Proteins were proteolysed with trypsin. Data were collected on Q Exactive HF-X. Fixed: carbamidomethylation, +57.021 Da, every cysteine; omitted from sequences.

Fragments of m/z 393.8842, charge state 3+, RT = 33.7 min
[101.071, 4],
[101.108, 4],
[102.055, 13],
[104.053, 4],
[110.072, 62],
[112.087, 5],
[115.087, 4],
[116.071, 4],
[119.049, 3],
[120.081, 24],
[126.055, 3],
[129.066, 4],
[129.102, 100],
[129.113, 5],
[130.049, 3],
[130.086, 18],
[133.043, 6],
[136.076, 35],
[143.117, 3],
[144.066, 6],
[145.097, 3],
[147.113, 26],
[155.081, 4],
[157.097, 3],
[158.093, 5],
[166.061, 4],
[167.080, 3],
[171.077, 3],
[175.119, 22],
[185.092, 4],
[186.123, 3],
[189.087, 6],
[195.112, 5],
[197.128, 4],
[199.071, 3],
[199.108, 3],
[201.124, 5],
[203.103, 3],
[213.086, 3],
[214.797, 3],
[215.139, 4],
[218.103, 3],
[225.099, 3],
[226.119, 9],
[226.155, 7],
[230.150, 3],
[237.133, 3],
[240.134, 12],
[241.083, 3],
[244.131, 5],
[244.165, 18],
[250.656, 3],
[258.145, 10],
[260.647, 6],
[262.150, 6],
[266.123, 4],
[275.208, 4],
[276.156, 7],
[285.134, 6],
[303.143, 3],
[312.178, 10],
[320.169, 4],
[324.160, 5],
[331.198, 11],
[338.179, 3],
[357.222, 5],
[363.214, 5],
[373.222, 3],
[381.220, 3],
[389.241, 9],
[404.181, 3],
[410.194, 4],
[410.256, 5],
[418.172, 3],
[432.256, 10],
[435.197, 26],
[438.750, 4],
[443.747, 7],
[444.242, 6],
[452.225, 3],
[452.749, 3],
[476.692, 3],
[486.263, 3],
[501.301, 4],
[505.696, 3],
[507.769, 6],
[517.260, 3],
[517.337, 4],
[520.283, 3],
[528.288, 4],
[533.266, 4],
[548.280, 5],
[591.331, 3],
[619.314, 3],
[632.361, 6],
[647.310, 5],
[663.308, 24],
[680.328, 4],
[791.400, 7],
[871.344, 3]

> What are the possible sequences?
1. YRDIDKLEK, confident, 99%

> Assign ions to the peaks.
101.108: immonium K | 102.055: immonium E | 112.087: immonium R-NH3 | 129.102: y(1)-H2O+ | 129.113: immonium R | 130.086: y(1)-NH3+ | 136.076: immonium Y | 147.113: y(1)+ | 218.103: b(3)++ | 250.656: y(4)-NH3++ | 258.145: y(2)-H2O+ | 276.156: y(2)+ | 303.143: b(2)-NH3+ | 320.169: b(2)+ | 373.222: y(6)++ | 389.241: y(3)+ | 418.172: b(3)-NH3+ | 435.197: b(3)+ | 443.747: b(7)-H2O++ | 444.242: b(7)-NH3++ | 452.749: b(7)++ | 517.260: b(8)++ | 517.337: y(4)+ | 548.280: b(4)+ | 632.361: y(5)+ | 663.308: b(5)+ | 791.400: b(6)+

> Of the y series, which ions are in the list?
y1, y2, y3, y4, y5 and y6.